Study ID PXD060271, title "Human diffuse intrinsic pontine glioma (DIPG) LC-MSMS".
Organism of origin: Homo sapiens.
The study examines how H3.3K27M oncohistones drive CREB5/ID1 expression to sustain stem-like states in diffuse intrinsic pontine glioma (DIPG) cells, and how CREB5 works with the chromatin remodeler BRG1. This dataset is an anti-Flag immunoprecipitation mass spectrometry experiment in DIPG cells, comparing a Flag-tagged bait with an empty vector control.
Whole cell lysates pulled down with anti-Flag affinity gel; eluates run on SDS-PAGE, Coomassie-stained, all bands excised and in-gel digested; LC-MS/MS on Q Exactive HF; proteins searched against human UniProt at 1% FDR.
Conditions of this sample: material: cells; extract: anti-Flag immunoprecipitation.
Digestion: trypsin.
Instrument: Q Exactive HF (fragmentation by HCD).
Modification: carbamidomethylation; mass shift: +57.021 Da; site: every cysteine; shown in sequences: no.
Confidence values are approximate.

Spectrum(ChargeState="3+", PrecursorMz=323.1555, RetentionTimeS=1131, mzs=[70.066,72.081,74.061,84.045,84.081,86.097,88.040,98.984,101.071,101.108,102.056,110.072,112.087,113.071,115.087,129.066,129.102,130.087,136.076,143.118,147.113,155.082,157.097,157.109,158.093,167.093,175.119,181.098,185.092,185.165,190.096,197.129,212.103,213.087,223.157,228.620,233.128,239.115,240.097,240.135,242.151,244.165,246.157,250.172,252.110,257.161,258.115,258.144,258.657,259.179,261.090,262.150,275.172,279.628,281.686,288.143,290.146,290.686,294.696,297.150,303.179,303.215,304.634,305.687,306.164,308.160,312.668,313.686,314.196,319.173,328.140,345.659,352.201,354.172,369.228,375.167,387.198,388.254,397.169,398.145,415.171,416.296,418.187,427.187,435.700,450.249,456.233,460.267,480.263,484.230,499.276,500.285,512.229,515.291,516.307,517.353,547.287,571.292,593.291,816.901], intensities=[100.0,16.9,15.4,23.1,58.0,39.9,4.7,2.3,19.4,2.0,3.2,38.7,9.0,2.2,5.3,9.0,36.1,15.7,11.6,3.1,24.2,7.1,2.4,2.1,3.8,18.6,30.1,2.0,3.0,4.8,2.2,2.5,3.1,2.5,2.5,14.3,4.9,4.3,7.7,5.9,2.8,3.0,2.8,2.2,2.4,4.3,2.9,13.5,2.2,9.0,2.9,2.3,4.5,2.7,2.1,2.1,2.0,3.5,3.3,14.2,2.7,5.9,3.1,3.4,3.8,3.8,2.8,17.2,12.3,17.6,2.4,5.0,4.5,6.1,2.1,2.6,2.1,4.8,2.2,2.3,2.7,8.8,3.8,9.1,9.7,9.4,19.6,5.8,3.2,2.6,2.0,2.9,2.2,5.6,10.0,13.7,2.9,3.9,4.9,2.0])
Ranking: {"PYNHHGSR": "99%"}
Modified residues: none
Molecular formula: C41H58N16O12
Theoretical neutral mass: 966.4420 Da
Precursor error: +2.7 ppm
Share of listed intensity explained: 36%
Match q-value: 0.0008
Protein: Cleavage and polyadenylation specificity factor subunit 7 (CPSF7, Q8N684)
Taxon: Homo sapiens
Precursor neutral mass: 966.445 Da
Matched peaks: imm. P (70.066); imm. H (110.072); y1 (175.119); y4 (456.233); y3 (319.173); y4++ (228.620); y5++ (297.150); imm. Y (136.076); y7++ (435.700); y7-NH3++ (427.187); imm. R-NH3 (112.087); y6++ (354.172); y6-NH3++ (345.659); y5 (593.291); a2 (233.128); y1-NH3 (158.093); YNH internal (415.171); b3 (375.167); precursor++ (484.230); y2 (262.150); b7++ (397.169); b4 (512.229); y5-H2O++ (288.143); y1-H2O (157.109)